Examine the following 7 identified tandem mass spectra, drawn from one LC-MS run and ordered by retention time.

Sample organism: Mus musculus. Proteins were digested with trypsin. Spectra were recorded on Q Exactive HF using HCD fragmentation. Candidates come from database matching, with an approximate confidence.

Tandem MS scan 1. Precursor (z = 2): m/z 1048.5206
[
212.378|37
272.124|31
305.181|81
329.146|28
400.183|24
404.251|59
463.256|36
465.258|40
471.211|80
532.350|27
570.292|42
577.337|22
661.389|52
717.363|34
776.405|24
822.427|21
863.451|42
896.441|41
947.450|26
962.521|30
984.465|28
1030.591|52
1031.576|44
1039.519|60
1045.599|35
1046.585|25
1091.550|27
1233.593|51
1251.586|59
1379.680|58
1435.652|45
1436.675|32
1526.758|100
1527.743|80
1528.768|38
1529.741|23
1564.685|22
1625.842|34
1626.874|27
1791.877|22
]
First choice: AAEQAVFKC[+57.0215]EVSDEKVTGK
Reliability: 99%
Lower-ranked matches: nothing close
Precursor error: +0.5 ppm
From protein: Myosin-binding protein C, fast-type (Mybpc2, Q5XKE0)
Peak identities:
m/z 1526.76: y13
m/z 305.18: y3
m/z 471.21: b5
m/z 1039.52: parent-H2O 2+
m/z 404.25: y4
m/z 1251.59: y11
m/z 1379.68: y12
m/z 661.39: y6
m/z 1233.59: b11
m/z 1435.65: b13
m/z 570.29: b6
m/z 863.45: y8
m/z 896.44: b16 2+
m/z 1625.84: y14
m/z 717.36: b7
m/z 272.12: b3
m/z 962.52: y9
m/z 329.15: internal AEQ
m/z 1091.55: y10
m/z 532.35: y5
m/z 776.41: y7
m/z 400.18: b4
m/z 1791.88: b16
m/z 1564.69: b14

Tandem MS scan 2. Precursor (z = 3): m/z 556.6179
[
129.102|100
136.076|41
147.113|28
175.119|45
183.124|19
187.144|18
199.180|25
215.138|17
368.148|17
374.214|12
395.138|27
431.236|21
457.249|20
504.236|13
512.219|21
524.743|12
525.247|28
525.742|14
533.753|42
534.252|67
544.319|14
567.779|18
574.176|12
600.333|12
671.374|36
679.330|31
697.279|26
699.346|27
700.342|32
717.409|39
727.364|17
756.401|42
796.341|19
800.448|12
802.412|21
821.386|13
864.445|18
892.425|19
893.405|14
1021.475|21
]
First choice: LTGYVLEAC[+57.0215]KAGTER
Reliability: 90%
Lower-ranked matches: nothing close
Precursor error: -1.8 ppm
From protein: Titin (Ttn, A2ASS6)
Peak identities:
m/z 175.12: y1
m/z 136.08: imm Y
m/z 1021.48: y9
m/z 892.43: y8
m/z 187.14: a2
m/z 567.78: y10 2+
m/z 215.14: b2
m/z 727.36: y13 2+
m/z 821.39: y7
Probable co-eluting peptide: KAITDAAMM[+15.9949]AEELKK (3+), giving y1 147.11, b6 600.33, b7 671.37, y6 717.41, b8 802.41, y7 864.45

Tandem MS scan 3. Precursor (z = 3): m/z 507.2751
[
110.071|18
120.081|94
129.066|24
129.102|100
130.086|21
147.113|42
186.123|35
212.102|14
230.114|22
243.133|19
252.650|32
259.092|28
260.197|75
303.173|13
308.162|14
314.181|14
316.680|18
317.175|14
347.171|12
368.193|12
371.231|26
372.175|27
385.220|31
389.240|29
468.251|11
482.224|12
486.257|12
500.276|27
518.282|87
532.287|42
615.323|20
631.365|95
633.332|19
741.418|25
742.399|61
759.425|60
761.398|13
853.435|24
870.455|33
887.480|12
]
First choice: GKQAFTQQIEELK
Reliability: 99%
Lower-ranked matches: nothing close
Precursor error: -0.5 ppm
Peak identities:
m/z 129.10: y1-H2O
m/z 631.37: y5
m/z 120.08: imm F
m/z 518.28: y4
m/z 260.20: y2
m/z 742.40: y6-NH3
m/z 759.43: y6
m/z 532.29: b5
m/z 147.11: y1
m/z 186.12: b2
m/z 870.46: y7-NH3
m/z 385.22: b4
m/z 389.24: y3
m/z 259.09: internal EE
m/z 500.28: y4-H2O
m/z 372.18: internal IEE
m/z 371.23: y3-H2O
m/z 741.42: y6-H2O
m/z 230.11: internal TQ
m/z 130.09: y1-NH3
m/z 615.32: b6-H2O
m/z 633.33: b6
m/z 243.13: internal IE
m/z 314.18: b3
m/z 317.18: b6 2+
m/z 212.10: internal TQ-H2O
m/z 308.16: b6-H2O 2+
m/z 761.40: b7
m/z 347.17: internal QAF
m/z 486.26: y8-NH3 2+
m/z 887.48: y7
m/z 368.19: b4-NH3

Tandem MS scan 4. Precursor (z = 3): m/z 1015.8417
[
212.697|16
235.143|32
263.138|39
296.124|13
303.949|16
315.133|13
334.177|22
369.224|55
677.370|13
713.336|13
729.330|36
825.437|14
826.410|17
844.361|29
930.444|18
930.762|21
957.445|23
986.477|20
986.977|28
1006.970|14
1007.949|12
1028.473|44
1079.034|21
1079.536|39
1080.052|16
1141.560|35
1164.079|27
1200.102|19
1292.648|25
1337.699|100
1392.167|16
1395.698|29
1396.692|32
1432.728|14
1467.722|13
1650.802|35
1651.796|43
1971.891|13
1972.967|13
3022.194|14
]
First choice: VYAENAAGIGKPSHPSEPVLAIDAC[+57.0215]EPPR
Reliability: 90%
Lower-ranked matches: nothing close
Precursor error: +0.2 ppm
From protein: Titin (Ttn, A2ASS6)
Peak identities:
m/z 1337.70: y12
m/z 369.22: y3
m/z 1028.47: y9
m/z 1651.80: y15 isotope
m/z 263.14: b2
m/z 1079.54: y20 2+ isotope
m/z 729.33: y6
m/z 1650.80: y15
m/z 1141.56: y10
m/z 1396.69: b14 isotope
m/z 235.14: a2
m/z 1395.70: b14
m/z 844.36: y7
m/z 986.98: y18 2+ isotope
m/z 1164.08: y22 2+
m/z 957.45: y8
m/z 334.18: b3
m/z 1079.03: y20 2+
m/z 986.48: y18 2+
m/z 1392.17: y27 2+

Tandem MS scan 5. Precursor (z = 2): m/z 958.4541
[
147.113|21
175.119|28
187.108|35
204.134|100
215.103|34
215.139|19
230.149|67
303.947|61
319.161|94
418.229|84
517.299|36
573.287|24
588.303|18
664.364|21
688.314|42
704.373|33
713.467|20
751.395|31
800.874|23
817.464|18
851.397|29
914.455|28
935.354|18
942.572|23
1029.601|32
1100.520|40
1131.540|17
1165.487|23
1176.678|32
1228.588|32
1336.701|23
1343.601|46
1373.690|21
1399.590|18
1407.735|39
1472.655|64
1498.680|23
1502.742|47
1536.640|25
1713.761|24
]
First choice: DVTKEDQGEYSFVVDGK
Reliability: 99%
Lower-ranked matches: nothing close
Precursor error: +4.7 ppm
From protein: Titin (Ttn, A2ASS6)
Peak identities:
m/z 204.13: y2
m/z 319.16: y3
m/z 418.23: y4
m/z 230.15: internal TK
m/z 1472.66: y13
m/z 1343.60: y12
m/z 688.31: b6
m/z 1100.52: y10
m/z 517.30: y5
m/z 187.11: a2
m/z 215.10: b2
m/z 1228.59: y11
m/z 751.40: y7
m/z 851.40: y15 2+
m/z 914.46: y8
m/z 573.29: b5
m/z 1498.68: b13
m/z 800.87: y14 2+
m/z 1165.49: b10
m/z 147.11: y1
m/z 664.36: y6
m/z 1399.59: b12

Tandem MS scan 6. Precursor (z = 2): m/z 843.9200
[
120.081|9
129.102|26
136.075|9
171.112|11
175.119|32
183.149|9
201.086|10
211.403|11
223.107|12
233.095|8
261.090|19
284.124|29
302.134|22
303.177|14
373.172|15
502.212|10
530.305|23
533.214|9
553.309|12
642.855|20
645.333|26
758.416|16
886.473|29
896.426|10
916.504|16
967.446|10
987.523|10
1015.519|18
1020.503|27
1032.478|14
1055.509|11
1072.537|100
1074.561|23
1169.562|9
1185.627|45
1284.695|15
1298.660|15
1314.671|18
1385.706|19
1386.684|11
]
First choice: ESADPLSAWLQDAKR
Reliability: 90%
Lower-ranked matches: nothing close
Precursor error: -7.0 ppm
From protein: Plectin (Plec, Q9QXS1)
Peak identities:
m/z 175.12: y1
m/z 1074.56: y9
m/z 642.86: y11 2+
m/z 916.50: y7
m/z 1284.70: y11
m/z 987.52: y8

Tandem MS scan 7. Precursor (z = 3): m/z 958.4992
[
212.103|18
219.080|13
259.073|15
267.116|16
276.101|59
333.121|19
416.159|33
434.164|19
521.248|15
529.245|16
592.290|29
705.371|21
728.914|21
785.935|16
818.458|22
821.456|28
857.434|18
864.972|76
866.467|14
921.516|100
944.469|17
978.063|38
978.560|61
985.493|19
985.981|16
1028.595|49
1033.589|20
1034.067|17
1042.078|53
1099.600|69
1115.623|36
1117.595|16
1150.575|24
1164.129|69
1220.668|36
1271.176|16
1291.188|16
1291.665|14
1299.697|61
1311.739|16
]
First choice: M[+15.9949]QGTLEDQIIQANPLLEAFGNAKTVR
Reliability: 90%
Lower-ranked matches: nothing close
Precursor error: +0.2 ppm
From protein: Myosin, heavy polypeptide 13, skeletal muscle (Myh13, B1AR69)
Peak identities:
m/z 921.52: y17 2+
m/z 864.97: y16 2+
m/z 1099.60: y20 2+
m/z 1164.13: y21 2+
m/z 1299.70: y24 2+
m/z 978.56: y18 2+ isotope
m/z 276.10: b2
m/z 1042.08: y19 2+
m/z 978.06: y18 2+
m/z 1220.67: y22 2+
m/z 416.16: b4-H2O
m/z 1033.59: y19-NH3 2+
m/z 434.16: b4
m/z 333.12: b3
m/z 212.10: b2-CH4SO
m/z 529.25: b5-H2O
m/z 1271.18: y23 2+
m/z 1291.19: y24-NH3 2+
m/z 259.07: b2-NH3
m/z 1291.67: b24-H2O 2+